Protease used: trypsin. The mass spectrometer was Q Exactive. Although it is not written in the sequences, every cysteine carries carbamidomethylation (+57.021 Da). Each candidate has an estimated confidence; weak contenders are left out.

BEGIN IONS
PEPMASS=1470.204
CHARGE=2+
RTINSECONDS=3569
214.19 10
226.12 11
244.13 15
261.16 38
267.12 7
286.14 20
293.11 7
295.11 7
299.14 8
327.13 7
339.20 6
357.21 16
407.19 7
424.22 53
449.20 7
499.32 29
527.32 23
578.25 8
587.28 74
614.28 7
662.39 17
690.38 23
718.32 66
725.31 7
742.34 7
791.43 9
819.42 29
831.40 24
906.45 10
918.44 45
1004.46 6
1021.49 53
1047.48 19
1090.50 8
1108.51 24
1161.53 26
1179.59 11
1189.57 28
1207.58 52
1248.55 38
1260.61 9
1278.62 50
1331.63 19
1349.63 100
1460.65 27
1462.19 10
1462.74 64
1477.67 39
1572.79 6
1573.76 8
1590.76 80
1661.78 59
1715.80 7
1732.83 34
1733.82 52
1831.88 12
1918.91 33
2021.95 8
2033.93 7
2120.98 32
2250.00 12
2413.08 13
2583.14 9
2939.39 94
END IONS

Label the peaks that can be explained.
214.19: a2 | 244.13: y2-NH3 | 261.16: y2 | 267.12: int(MY-CO) | 286.14: int(IDG) | 293.11: int(YE) | 295.11: int(MY) | 299.14: int(YY-CO) | 327.13: int(YY) | 339.20: b3-H2O | 357.21: b3 | 407.19: y3-NH3 | 424.22: y3 | 449.20: int(DGLY) | 499.32: a5 | 527.32: b5 | 587.28: y4 | 662.39: a6 | 690.38: b6 | 718.32: y5 | 791.43: a7 | 819.42: b7 | 831.40: y6 | 906.45: b8 | 918.44: y7 | 1004.46: b9-NH3 | 1021.49: b9 | 1047.48: y8 | 1090.50: b10-H2O | 1108.51: b10 | 1161.53: y9 | 1179.59: a11 | 1189.57: b11-H2O | 1207.58: b11 | 1248.55: y10 | 1260.61: b12-H2O | 1278.62: b12 | 1460.65: y12-NH3 | 1462.74: b14 | 1477.67: y12 | 1572.79: b15-H2O | 1573.76: b15-NH3 | 1590.76: y13 | 1661.78: y14 | 1715.80: y15-NH3 | 1732.83: y15 | 1733.82: y15 13C | 1831.88: y16 | 1918.91: y17 | 2021.95: b19 | 2033.93: y18 | 2120.98: y19 | 2250.00: y20 | 2413.08: y21 | 2939.39: parent

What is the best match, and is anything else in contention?
KIDGLYESDSVAALQTSNESLMYYNK, probability 99%

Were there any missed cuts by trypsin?
1 missed: after K1.

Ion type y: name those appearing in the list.
y2, y3, y4, y5, y6, y7, y8, y9, y10, y12, y13, y14, y15, y16, y17, y18, y19, y20 and y21.